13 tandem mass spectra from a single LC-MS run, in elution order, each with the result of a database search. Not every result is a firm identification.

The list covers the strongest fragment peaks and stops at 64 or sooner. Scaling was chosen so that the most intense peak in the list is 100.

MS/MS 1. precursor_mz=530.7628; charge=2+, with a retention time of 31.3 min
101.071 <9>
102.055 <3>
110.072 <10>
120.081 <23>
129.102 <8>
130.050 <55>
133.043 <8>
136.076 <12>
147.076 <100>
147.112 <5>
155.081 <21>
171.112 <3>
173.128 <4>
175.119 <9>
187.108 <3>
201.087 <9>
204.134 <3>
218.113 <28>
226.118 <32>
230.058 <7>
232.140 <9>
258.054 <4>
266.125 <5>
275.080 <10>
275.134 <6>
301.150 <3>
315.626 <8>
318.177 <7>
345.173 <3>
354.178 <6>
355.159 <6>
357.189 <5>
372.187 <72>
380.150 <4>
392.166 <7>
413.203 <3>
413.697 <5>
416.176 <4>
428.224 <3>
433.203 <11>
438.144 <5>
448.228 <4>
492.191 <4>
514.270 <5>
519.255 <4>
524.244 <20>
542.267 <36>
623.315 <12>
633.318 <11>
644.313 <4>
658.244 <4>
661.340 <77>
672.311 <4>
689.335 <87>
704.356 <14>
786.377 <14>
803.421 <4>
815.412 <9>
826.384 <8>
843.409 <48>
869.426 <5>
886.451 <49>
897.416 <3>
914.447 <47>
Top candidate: RAEANFPGAQ
Conf.: 0.99
Other contenders: nothing close
Explained peaks:
| m/z | ion |
|---|---|
| 101.071 | immonium Q |
| 102.055 | immonium E |
| 120.081 | immonium F |
| 130.050 | y(1)-NH3 |
| 147.076 | y(1) |
| 155.081 | internal PG |
| 201.087 | y(2)-NH3 |
| 218.113 | y(2) |
| 226.118 | internal PGA |
| 275.134 | y(3) |
| 345.173 | b(6)²⁺ |
| 354.178 | y(4)-H2O |
| 355.159 | y(4)-NH3 |
| 357.189 | b(3) |
| 372.187 | y(4) |
| 413.203 | b(8)-H2O²⁺ |
| 413.697 | b(8)-NH3²⁺ |
| 428.224 | b(4) |
| 514.270 | a(5) |
| 519.255 | y(5) |
| 542.267 | b(5) |
| 661.340 | a(6) |
| 672.311 | b(6)-NH3 |
| 689.335 | b(6) |
| 815.412 | a(8) |
| 826.384 | b(8)-NH3 |
| 843.409 | b(8) |
| 886.451 | a(9) |
| 897.416 | b(9)-NH3 |
| 914.447 | b(9) |

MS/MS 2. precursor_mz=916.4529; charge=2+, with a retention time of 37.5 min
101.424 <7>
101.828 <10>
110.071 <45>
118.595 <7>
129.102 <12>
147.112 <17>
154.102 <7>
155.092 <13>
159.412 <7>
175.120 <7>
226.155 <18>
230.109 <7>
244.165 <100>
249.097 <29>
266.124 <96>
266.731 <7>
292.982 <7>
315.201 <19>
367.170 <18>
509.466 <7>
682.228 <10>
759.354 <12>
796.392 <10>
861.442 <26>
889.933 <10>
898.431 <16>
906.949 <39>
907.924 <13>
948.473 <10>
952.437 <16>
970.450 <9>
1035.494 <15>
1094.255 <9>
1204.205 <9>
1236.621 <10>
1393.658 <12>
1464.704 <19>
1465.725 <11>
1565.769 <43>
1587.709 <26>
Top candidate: HQTAGTSLSSPTYNAAPK via the M+1 peak
Conf.: 0.90
Other contenders: nothing close
Explained peaks:
| m/z | ion |
|---|---|
| 110.071 | immonium H |
| 129.102 | y(1)-H2O |
| 147.112 | y(1) |
| 226.155 | y(2)-H2O |
| 244.165 | y(2) |
| 249.097 | b(2)-NH3 |
| 266.124 | b(2) |
| 315.201 | y(3) |
| 367.170 | b(3) |
| 796.392 | b(8) |
| 861.442 | y(8) |
| 906.949 | p-H2O²⁺ |
| 948.473 | y(9) |
| 952.437 | b(10)-H2O |
| 970.450 | b(10) |
| 1035.494 | y(10) |
| 1565.769 | y(16) |

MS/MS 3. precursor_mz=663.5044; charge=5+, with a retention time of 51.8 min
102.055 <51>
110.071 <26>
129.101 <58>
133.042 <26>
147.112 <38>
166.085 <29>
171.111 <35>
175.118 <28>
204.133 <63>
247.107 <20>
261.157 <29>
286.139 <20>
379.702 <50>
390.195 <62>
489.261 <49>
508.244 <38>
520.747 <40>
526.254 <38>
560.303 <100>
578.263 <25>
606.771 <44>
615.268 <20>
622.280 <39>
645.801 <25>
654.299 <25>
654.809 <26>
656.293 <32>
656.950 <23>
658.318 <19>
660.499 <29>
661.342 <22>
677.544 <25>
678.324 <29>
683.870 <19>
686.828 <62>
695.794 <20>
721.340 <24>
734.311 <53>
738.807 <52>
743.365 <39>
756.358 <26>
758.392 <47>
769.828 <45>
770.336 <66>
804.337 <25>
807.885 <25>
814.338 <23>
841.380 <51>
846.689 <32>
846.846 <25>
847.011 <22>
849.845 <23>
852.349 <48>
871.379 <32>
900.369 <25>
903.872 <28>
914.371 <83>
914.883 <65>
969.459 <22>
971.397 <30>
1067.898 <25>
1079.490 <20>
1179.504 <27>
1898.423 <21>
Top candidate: TSHSLPAEDREEDAC(cam)ELGDKEANPTAVGEGK via the M+1 peak
Conf.: 0.99
Other contenders: nothing close
Explained peaks:
| m/z | ion |
|---|---|
| 102.055 | immonium E |
| 110.071 | immonium H |
| 129.101 | y(1)-H2O |
| 133.042 | immonium C(cam) |
| 147.112 | y(1) |
| 204.133 | y(2) |
| 379.702 | y(8)²⁺ |
| 390.195 | y(4) |
| 489.261 | y(5) |
| 508.244 | b(5)-H2O |
| 526.254 | b(5) |
| 560.303 | y(6) |
| 654.299 | y(19)³⁺ |
| 658.318 | y(13)²⁺ |
| 661.342 | y(7) |
| 678.324 | y(14)-NH3²⁺ |
| 686.828 | y(14)²⁺ |
| 734.311 | b(13)²⁺ |
| 743.365 | y(15)²⁺ |
| 758.392 | y(8) |
| 769.828 | b(14)²⁺ |
| 770.336 | b(14)²⁺ M+1 |
| 807.885 | y(16)²⁺ |
| 814.338 | b(22)³⁺ |
| 849.845 | b(15)²⁺ |
| 852.349 | b(23)³⁺ |
| 914.371 | b(16)²⁺ |
| 1179.504 | y(22)-NH3²⁺ |

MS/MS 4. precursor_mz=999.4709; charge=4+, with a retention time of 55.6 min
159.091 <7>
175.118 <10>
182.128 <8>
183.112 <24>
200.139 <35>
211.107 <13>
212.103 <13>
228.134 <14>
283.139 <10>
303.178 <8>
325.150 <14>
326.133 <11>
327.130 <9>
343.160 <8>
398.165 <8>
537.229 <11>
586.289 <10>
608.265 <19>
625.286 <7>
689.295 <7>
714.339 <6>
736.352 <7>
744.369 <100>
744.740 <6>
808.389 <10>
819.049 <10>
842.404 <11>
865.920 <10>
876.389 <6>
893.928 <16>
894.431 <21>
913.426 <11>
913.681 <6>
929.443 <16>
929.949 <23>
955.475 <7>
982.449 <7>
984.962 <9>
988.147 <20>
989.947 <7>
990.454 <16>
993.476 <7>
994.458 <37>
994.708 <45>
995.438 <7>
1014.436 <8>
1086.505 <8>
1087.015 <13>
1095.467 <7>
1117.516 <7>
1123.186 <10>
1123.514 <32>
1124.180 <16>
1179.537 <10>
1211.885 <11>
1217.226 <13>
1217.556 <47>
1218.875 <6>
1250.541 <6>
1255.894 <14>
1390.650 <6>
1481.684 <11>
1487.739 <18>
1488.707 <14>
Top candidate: QVDPNAPGDHPPQQGPGQWQAGNGAPPNSHLQQGPEQR via the M+3 peak
Conf.: 0.75
Other contenders: QVDPNAPGDHPPQQGPGQWQAGN(deam)GAPPNSHLQQGPEQR via the M+2 peak - 0.05; something unlisted - 0.20
A deamidated peptide is hard to tell from a heavier isotope of the unmodified one.
Explained peaks under the best match:
| m/z | ion |
|---|---|
| 159.091 | immonium W |
| 175.118 | y(1) |
| 200.139 | a(2) |
| 211.107 | b(2)-NH3 |
| 212.103 | internal PN |
| 228.134 | b(2) |
| 283.139 | internal PNA |
| 303.178 | y(2) |
| 325.150 | b(3)-H2O |
| 326.133 | b(3)-NH3 |
| 327.130 | internal DPN |
| 343.160 | b(3) |
| 398.165 | internal DPNA |
| 537.229 | b(5)-NH3 |
| 586.289 | y(5) |
| 608.265 | b(6)-NH3 |
| 625.286 | b(6) |
| 714.339 | y(6) |
| 744.369 | y(13)²⁺ |
| 808.389 | y(15)²⁺ |
| 842.404 | y(7) |
| 876.389 | b(9)-H2O |
| 893.928 | y(17)²⁺ |
| 894.431 | y(17)²⁺ M+1 |
| 929.443 | y(18)²⁺ |
| 929.949 | y(18)²⁺ M+1 |
| 955.475 | y(27)³⁺ |
| 984.962 | y(19)-NH3²⁺ |
| 993.476 | y(19)²⁺ |
| 994.458 | p-NH3⁴⁺ |
| 994.708 | p-NH3⁴⁺ M+1 |
| 995.438 | b(19)-NH3²⁺ |
| 1014.436 | b(10)-NH3 |
| 1086.505 | y(20)²⁺ |
| 1087.015 | y(20)²⁺ M+1 |
| 1123.186 | y(32)³⁺ |
| 1123.514 | b(22)-NH3²⁺ |
| 1217.226 | y(35)³⁺ |
| 1217.556 | b(24)²⁺ |
| 1481.684 | b(14) |
| 1487.739 | y(13) |

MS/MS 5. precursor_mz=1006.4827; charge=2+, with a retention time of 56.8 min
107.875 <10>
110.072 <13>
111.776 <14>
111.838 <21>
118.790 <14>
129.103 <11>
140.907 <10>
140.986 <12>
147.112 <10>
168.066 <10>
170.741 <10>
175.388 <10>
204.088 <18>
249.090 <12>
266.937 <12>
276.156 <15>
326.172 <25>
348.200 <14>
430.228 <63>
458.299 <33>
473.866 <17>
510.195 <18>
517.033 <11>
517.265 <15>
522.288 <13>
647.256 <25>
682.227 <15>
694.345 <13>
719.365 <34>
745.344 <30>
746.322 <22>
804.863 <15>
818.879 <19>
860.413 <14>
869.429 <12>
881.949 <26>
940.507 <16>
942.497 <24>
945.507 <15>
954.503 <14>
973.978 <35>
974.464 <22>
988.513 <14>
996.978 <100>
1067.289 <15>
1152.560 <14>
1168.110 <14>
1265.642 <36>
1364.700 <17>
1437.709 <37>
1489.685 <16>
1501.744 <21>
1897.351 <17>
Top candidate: EDGAHHVLIQ(deam)SEGDFVEK via the M+1 peak
Conf.: 0.85
Other contenders: something unlisted - 0.15
Explained peaks:
| m/z | ion |
|---|---|
| 110.072 | immonium H |
| 129.103 | y(1)-H2O |
| 147.112 | y(1) |
| 276.156 | y(2) |
| 510.195 | b(5) |
| 522.288 | y(4) |
| 647.256 | b(6) |
| 694.345 | y(6) |
| 745.344 | b(14)²⁺ |
| 746.322 | b(7) |
| 818.879 | b(15)²⁺ |
| 996.978 | p-H2O²⁺ |
| 1152.560 | y(10) |
| 1265.642 | y(11) |
| 1364.700 | y(12) |
| 1501.744 | y(13) |

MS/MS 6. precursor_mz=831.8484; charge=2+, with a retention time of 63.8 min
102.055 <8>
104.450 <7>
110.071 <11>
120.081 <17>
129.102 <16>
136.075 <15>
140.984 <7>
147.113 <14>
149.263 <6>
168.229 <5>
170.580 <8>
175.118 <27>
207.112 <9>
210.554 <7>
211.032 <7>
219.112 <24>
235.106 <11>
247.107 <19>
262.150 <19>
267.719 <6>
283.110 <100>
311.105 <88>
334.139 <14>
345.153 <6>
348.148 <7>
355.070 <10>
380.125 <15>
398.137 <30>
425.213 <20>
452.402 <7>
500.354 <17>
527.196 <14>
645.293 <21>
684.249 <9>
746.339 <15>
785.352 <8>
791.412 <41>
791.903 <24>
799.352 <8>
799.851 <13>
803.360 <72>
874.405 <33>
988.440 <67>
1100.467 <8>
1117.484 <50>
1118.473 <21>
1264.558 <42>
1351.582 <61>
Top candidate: M(ox)YSFENAGTGYYSR via the M+1 peak
Conf.: 0.99
Other contenders: nothing close
Explained peaks:
| m/z | ion |
|---|---|
| 102.055 | immonium E |
| 120.081 | immonium F |
| 136.075 | immonium Y |
| 175.118 | y(1) |
| 207.112 | internal SF-CO |
| 235.106 | internal SF |
| 247.107 | b(2)-CH4SO |
| 262.150 | y(2) |
| 283.110 | a(2) |
| 311.105 | b(2) |
| 334.139 | b(3)-CH4SO |
| 380.125 | b(3)-H2O |
| 398.137 | b(3) |
| 425.213 | y(3) |
| 527.196 | b(4)-H2O |
| 645.293 | y(5) |
| 746.339 | y(6) |
| 785.352 | y(7)-H2O |
| 803.360 | y(7) |
| 874.405 | y(8) |
| 988.440 | y(9) |
| 1100.467 | y(10)-NH3 |
| 1117.484 | y(10) |
| 1264.558 | y(11) |
| 1351.582 | y(12) |

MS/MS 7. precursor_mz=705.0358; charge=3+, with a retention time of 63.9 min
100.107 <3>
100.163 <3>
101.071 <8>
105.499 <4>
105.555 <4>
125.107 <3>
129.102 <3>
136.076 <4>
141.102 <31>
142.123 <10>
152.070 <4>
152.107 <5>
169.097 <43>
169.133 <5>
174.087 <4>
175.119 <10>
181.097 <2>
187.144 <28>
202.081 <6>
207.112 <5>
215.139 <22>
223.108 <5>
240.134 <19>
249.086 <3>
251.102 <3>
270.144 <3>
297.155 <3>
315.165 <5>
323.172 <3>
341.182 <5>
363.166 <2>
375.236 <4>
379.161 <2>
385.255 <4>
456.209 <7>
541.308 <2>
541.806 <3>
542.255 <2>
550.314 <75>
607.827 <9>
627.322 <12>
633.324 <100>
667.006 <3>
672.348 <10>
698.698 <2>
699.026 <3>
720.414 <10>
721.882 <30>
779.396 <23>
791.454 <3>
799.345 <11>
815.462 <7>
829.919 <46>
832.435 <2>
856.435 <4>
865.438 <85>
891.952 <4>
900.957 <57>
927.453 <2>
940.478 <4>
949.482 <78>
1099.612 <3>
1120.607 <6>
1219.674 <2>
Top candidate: LTPAATDVEDQRPTIEVTR via the M+1 peak
Conf.: 0.99
Other contenders: nothing close
Explained peaks:
| m/z | ion |
|---|---|
| 101.071 | immonium Q |
| 141.102 | internal PA-CO |
| 169.097 | internal PA |
| 175.119 | y(1) |
| 187.144 | a(2) |
| 215.139 | b(2) |
| 240.134 | internal PAA |
| 270.144 | internal TPA |
| 341.182 | internal TPAA |
| 375.236 | y(3) |
| 456.209 | internal PAATD |
| 541.308 | y(9)-H2O²⁺ |
| 541.806 | y(9)-NH3²⁺ |
| 550.314 | y(9)²⁺ |
| 607.827 | y(10)²⁺ |
| 633.324 | y(17)³⁺ |
| 667.006 | y(18)³⁺ |
| 672.348 | y(11)²⁺ |
| 698.698 | p-H2O³⁺ |
| 699.026 | p-NH3³⁺ |
| 721.882 | y(12)²⁺ |
| 779.396 | y(13)²⁺ |
| 815.462 | y(7) |
| 829.919 | y(14)²⁺ |
| 856.435 | y(15)-H2O²⁺ |
| 865.438 | y(15)²⁺ |
| 891.952 | y(16)-H2O²⁺ |
| 900.957 | y(16)²⁺ |
| 940.478 | y(17)-H2O²⁺ |
| 949.482 | y(17)²⁺ |
| 1099.612 | y(9) |

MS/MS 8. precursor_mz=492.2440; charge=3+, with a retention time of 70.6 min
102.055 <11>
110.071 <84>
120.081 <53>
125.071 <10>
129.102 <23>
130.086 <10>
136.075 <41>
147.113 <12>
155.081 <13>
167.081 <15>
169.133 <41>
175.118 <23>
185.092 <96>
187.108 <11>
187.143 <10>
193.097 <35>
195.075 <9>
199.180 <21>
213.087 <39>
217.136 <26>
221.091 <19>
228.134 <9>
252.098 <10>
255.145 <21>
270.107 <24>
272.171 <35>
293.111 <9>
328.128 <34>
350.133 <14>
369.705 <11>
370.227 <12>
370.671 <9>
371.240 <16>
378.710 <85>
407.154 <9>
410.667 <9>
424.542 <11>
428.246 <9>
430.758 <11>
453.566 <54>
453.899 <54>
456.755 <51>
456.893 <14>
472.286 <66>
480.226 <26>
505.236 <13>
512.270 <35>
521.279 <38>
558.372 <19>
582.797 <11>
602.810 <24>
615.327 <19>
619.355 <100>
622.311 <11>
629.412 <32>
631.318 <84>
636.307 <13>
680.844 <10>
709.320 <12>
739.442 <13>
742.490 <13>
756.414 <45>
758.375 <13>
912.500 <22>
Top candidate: DPGYEGVHFTVPR via the M+1 peak
Conf.: 0.99
Other contenders: nothing close
Explained peaks:
| m/z | ion |
|---|---|
| 102.055 | immonium E |
| 110.071 | immonium H |
| 120.081 | immonium F |
| 136.075 | immonium Y |
| 155.081 | internal PG |
| 175.118 | y(1) |
| 185.092 | a(2) |
| 193.097 | internal GY-CO |
| 195.075 | b(2)-H2O |
| 213.087 | b(2) |
| 221.091 | internal GY |
| 228.134 | y(4)-NH3²⁺ |
| 252.098 | b(3)-H2O |
| 255.145 | y(2)-NH3 |
| 270.107 | b(3) |
| 272.171 | y(2) |
| 293.111 | internal YE |
| 350.133 | internal GYE |
| 369.705 | y(6)-H2O²⁺ |
| 371.240 | y(3) |
| 378.710 | y(6)²⁺ |
| 407.154 | internal GYEG |
| 428.246 | y(7)²⁺ |
| 453.566 | y(12)³⁺ |
| 453.899 | y(12)³⁺ M+1 |
| 456.755 | y(8)²⁺ |
| 472.286 | y(4) |
| 512.270 | y(9)-H2O²⁺ |
| 521.279 | y(9)²⁺ |
| 602.810 | y(10)²⁺ |
| 619.355 | y(5) |
| 622.311 | y(11)-H2O²⁺ |
| 631.318 | y(11)²⁺ |
| 756.414 | y(6) |
| 912.500 | y(8) |

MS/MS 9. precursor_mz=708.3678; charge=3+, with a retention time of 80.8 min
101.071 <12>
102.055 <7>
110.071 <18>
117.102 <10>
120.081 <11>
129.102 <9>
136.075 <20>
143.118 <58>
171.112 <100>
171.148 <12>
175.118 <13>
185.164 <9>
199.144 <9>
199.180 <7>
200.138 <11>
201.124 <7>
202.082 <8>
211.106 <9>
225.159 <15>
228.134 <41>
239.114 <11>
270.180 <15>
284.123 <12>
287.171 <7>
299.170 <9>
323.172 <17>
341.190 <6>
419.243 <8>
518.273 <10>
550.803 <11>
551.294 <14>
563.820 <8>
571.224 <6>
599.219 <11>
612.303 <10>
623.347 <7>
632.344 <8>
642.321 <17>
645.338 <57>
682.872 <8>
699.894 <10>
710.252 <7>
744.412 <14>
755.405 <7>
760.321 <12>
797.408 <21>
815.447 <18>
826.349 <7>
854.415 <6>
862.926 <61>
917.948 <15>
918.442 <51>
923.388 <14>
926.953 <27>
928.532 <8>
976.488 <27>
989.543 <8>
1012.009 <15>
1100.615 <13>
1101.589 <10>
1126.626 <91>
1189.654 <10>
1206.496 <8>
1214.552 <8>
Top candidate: VAVQMNDTHPTLAVPELMR via the M+1 peak
Conf.: 0.99
Other contenders: nothing close
Explained peaks:
| m/z | ion |
|---|---|
| 101.071 | immonium Q |
| 102.055 | immonium E |
| 110.071 | immonium H |
| 143.118 | a(2) |
| 171.112 | b(2) |
| 175.118 | y(1) |
| 200.138 | internal VQ-CO |
| 228.134 | internal VQ |
| 239.114 | internal TH |
| 270.180 | b(3) |
| 299.170 | internal AVQ |
| 323.172 | y(5)²⁺ |
| 419.243 | y(3) |
| 563.820 | y(10)²⁺ |
| 623.347 | y(11)-H2O²⁺ |
| 632.344 | y(11)²⁺ |
| 645.338 | y(5) |
| 682.872 | y(12)²⁺ |
| 744.412 | y(6) |
| 797.408 | y(14)²⁺ |
| 815.447 | y(7) |
| 854.415 | y(15)-NH3²⁺ |
| 862.926 | y(15)²⁺ |
| 917.948 | y(16)-H2O²⁺ |
| 918.442 | y(16)-NH3²⁺ |
| 926.953 | y(16)²⁺ |
| 928.532 | y(8) |
| 976.488 | y(17)²⁺ |
| 1012.009 | y(18)²⁺ |
| 1126.626 | y(10) |

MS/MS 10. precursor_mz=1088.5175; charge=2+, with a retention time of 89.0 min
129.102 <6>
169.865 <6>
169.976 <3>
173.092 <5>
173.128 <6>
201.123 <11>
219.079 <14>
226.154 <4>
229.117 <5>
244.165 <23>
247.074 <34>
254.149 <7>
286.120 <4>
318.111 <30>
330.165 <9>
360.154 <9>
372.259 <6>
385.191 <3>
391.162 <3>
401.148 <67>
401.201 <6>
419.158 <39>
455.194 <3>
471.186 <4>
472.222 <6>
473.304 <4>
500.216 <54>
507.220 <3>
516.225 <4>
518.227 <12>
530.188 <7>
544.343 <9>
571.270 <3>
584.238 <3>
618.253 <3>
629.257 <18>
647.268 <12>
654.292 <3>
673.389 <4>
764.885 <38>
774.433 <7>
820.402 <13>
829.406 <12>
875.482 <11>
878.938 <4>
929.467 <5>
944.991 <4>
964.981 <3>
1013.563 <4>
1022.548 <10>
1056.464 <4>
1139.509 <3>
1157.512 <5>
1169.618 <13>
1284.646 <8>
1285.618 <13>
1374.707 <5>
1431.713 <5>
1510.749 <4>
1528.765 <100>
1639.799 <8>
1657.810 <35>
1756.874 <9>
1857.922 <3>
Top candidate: DMATVEPFDFFTTEATKPK via the M+1 peak
Conf.: 0.99
Other contenders: nothing close
Explained peaks:
| m/z | ion |
|---|---|
| 129.102 | y(1)-H2O |
| 173.092 | internal AT |
| 173.128 | internal TV-CO |
| 201.123 | internal TV |
| 219.079 | a(2) |
| 226.154 | y(2)-H2O |
| 229.117 | internal VE |
| 244.165 | y(2) |
| 247.074 | b(2) |
| 318.111 | b(3) |
| 330.165 | internal TVE |
| 360.154 | internal PFD |
| 372.259 | y(3) |
| 391.162 | a(4) |
| 401.148 | b(4)-H2O |
| 401.201 | internal ATVE |
| 419.158 | b(4) |
| 473.304 | y(4) |
| 500.216 | b(5)-H2O |
| 507.220 | internal PFDF |
| 518.227 | b(5) |
| 544.343 | y(5) |
| 629.257 | b(6)-H2O |
| 647.268 | b(6) |
| 654.292 | internal PFDFF |
| 673.389 | y(6) |
| 764.885 | y(13)²⁺ |
| 774.433 | y(7) |
| 820.402 | y(14)-H2O²⁺ |
| 829.406 | y(14)²⁺ |
| 875.482 | y(8) |
| 878.938 | y(15)²⁺ |
| 929.467 | y(16)²⁺ |
| 964.981 | y(17)²⁺ |
| 1022.548 | y(9) |
| 1169.618 | y(10) |
| 1284.646 | y(11) |
| 1431.713 | y(12) |
| 1510.749 | y(13)-H2O |
| 1528.765 | y(13) |
| 1639.799 | y(14)-H2O |
| 1657.810 | y(14) |
| 1756.874 | y(15) |
| 1857.922 | y(16) |

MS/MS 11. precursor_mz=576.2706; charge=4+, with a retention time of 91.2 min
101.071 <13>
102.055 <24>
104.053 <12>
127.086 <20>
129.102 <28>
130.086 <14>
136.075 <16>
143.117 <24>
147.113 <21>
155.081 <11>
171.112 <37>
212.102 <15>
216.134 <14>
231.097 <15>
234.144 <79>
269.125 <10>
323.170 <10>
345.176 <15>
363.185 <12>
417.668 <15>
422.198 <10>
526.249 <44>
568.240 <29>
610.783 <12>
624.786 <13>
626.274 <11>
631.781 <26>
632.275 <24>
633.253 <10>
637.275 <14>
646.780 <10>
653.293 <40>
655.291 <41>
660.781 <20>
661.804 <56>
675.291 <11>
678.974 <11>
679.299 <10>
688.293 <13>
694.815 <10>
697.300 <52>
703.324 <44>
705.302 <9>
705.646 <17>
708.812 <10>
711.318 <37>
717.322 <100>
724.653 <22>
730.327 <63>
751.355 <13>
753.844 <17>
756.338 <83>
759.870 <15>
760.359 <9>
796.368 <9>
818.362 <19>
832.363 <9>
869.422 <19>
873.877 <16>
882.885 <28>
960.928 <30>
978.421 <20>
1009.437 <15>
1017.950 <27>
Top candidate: not identified

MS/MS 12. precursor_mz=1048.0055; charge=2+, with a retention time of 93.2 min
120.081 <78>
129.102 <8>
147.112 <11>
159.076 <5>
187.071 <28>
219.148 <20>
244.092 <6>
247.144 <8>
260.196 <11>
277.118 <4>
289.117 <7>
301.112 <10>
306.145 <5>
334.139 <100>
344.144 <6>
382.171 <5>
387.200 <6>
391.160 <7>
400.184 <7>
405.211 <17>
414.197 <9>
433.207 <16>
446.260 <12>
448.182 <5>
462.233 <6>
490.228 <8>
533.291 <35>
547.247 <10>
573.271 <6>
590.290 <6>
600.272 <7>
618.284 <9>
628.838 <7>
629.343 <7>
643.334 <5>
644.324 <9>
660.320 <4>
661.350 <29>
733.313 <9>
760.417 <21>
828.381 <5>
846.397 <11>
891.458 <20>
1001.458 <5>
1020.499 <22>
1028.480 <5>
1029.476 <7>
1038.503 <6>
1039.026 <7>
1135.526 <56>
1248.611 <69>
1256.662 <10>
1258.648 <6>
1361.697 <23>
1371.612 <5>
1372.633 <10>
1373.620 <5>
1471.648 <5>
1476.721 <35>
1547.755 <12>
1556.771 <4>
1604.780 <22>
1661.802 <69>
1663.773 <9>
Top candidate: GEFVGGADILDEMVQSGEIK via the M+1 peak
Conf.: 0.99
Other contenders: nothing close
Explained peaks:
| m/z | ion |
|---|---|
| 120.081 | immonium F |
| 129.102 | y(1)-H2O |
| 147.112 | y(1) |
| 159.076 | a(2) |
| 187.071 | b(2) |
| 219.148 | internal FV-CO |
| 244.092 | internal GAD |
| 247.144 | internal FV |
| 260.196 | y(2) |
| 277.118 | internal EF |
| 301.112 | internal GGAD |
| 306.145 | a(3) |
| 334.139 | b(3) |
| 405.211 | a(4) |
| 433.207 | b(4) |
| 446.260 | y(4) |
| 462.233 | a(5) |
| 490.228 | b(5) |
| 533.291 | y(5) |
| 547.247 | b(6) |
| 590.290 | a(7) |
| 600.272 | b(7)-H2O |
| 618.284 | b(7) |
| 643.334 | y(6)-H2O |
| 644.324 | y(6)-NH3 |
| 661.350 | y(6) |
| 733.313 | b(8) |
| 760.417 | y(7) |
| 828.381 | b(9)-H2O |
| 846.397 | b(9) |
| 891.458 | y(8) |
| 1020.499 | y(9) |
| 1038.503 | p-H2O²⁺ |
| 1135.526 | y(10) |
| 1248.611 | y(11) |
| 1361.697 | y(12) |
| 1476.721 | y(13) |
| 1547.755 | y(14) |
| 1604.780 | y(15) |
| 1661.802 | y(16) |

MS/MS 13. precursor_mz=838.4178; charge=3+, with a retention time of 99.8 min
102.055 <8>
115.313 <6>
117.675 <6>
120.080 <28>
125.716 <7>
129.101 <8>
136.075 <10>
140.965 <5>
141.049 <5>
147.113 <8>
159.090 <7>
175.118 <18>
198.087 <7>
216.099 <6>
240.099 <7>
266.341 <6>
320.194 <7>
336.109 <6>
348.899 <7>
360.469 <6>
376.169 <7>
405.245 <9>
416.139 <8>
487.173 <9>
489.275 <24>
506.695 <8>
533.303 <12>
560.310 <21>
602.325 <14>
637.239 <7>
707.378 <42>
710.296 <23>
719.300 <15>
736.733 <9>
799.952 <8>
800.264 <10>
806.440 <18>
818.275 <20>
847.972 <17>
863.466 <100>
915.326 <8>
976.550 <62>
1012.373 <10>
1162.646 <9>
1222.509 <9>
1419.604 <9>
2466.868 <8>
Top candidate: GGN(deam)GEASDEPPPLQSVLGVFASLNR via the M+1 peak
Conf.: 0.90
Other contenders: nothing close
Explained peaks:
| m/z | ion |
|---|---|
| 102.055 | immonium E |
| 120.080 | immonium F |
| 175.118 | y(1) |
| 405.245 | internal PPPL |
| 416.139 | b(5) |
| 487.173 | b(6) |
| 489.275 | y(4) |
| 533.303 | internal PPPLQ |
| 560.310 | y(5) |
| 707.378 | y(6) |
| 800.264 | b(9)-H2O |
| 806.440 | y(7) |
| 818.275 | b(9) |
| 847.972 | y(16)²⁺ |
| 863.466 | y(8) |
| 915.326 | b(10) |
| 976.550 | y(9) |
| 1012.373 | b(11) |
| 1162.646 | y(11) |
| 1222.509 | b(13) |
| 1419.604 | b(15)-H2O |

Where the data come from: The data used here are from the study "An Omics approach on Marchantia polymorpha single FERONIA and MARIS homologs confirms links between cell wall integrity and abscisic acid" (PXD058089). Species: Marchantia polymorpha. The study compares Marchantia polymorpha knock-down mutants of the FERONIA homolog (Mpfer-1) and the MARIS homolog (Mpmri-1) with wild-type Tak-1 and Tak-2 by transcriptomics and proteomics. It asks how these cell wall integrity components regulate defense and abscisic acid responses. The sample: run type: fraction series; material: thallus with rhizoids; pooled conditions: Tak-1, Tak-2, Mpfer-1, Mpmri-1; extract: strong cation exchange fractionation; fraction: SCX fraction 7. Protein cleavage by trypsin. Note that the data were acquired on Q Exactive Plus with HCD fragmentation.